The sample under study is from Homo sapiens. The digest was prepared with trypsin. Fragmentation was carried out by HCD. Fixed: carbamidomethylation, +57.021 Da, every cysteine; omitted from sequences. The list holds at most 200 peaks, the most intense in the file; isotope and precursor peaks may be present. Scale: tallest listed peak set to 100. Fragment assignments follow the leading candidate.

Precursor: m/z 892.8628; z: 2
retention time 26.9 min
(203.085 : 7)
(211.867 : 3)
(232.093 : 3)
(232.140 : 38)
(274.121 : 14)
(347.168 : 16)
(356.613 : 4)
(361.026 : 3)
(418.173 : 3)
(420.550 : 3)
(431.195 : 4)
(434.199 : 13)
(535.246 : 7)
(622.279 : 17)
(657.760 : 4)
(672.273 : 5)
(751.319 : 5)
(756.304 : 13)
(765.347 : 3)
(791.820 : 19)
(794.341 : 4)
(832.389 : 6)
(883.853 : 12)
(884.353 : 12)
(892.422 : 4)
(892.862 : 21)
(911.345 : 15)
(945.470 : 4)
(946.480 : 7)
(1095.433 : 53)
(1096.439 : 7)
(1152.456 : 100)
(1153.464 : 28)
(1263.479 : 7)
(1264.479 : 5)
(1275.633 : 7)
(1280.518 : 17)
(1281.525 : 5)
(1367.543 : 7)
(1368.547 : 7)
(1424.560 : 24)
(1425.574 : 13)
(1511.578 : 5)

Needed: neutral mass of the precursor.
The value is 1783.711 Da, the product of (m/z − 1.00728) and 2.

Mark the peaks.
232.14 -> y2 +GR; 347.17 -> y3 +N[+0.9840]; 434.20 -> y4 +S; 535.25 -> y5 +T; 622.28 -> y6 +S; 751.32 -> y7 +E; 911.35 -> y8 +C; 1095.43 -> y10 +PS; 1152.46 -> y11 +G; 1280.52 -> y12 +Q; 1367.54 -> y13 +S; 1424.56 -> y14 +G; 756.30 -> y15²⁺ +S; 791.82 -> y16²⁺ +A; 203.09 -> b2 +MA; 274.12 -> b3 +A; 418.17 -> b5 +SG; 1263.48 -> y12-NH3; 672.27 -> b8-H2O; 883.85 -> p-H2O²⁺; 892.86 -> p²⁺; 232.09 -> SGS internal; 884.35 -> p-H2O²⁺+i; 1096.44 -> y10+i; 1153.46 -> y11+i; 1264.48 -> y12-NH3+i; 1281.53 -> y12+i; 1368.55 -> y13+i; 1425.57 -> y14+i

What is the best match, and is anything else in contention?
MAASGSQGPSCESTSN[+0.9840]GR (confidence 99%)

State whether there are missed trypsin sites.
No, none.

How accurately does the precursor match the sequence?
Against the calculated m/z of 892.8623, the error is +0.5 ppm.

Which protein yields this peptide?
Helicase ARIP4 (RAD54L2, Q9Y4B4), residues 1133 to 1150.